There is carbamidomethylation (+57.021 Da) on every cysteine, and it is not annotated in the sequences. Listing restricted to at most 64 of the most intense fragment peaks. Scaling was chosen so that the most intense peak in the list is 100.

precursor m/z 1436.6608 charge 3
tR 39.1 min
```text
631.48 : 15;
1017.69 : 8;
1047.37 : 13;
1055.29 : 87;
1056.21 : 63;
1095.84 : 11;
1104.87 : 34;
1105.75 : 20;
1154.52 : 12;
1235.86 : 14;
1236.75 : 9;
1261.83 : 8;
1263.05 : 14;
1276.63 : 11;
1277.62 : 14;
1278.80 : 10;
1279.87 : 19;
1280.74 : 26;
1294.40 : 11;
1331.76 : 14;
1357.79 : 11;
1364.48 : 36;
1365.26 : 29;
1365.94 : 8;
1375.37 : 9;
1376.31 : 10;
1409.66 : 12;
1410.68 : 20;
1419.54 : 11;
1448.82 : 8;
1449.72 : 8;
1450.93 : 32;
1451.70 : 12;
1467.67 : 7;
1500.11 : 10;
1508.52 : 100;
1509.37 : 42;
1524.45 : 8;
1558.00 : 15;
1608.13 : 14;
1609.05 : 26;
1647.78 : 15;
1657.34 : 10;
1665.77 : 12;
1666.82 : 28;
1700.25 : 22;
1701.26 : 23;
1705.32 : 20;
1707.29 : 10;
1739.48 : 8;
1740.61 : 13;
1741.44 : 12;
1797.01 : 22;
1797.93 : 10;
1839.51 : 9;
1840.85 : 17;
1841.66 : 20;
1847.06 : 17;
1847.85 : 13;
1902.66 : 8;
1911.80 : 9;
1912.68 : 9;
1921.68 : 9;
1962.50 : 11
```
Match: GELSTETNFDTVN[Deamidated]GDGISYVVPQHVSLANMDDALTFYMR - speculative, 15%; or GELSTETNFDTVNGDGISYVVPQ[Deamidated]HVSLANMDDALTFYMR - speculative, 15%; or GELSTETNFDTVNGDGISYVVPQHVSLAN[Deamidated]MDDALTFYMR - speculative, 5%
Neutral mass: 4306.961 Da
Matched peaks (top candidate): 1055.29 y18²⁺, 1364.48 y24²⁺, 1104.87 y19²⁺, 1847.06 b35²⁺, 1647.78 y14, 1277.62 b12-NH3, 1235.86 y21²⁺, 1608.13 y29²⁺, 1154.52 y20²⁺, 1665.77 y30²⁺, 1409.66 b13, 1276.63 b12-H2O, 1294.40 b12, 1278.80 b12-NH3 13C

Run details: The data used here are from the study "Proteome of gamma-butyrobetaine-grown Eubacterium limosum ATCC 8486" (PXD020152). The sample was prepared from Eubacterium limosum. The digest was prepared with trypsin. Instrument used: Orbitrap Fusion. Fragment tolerance: 0.5 m/z.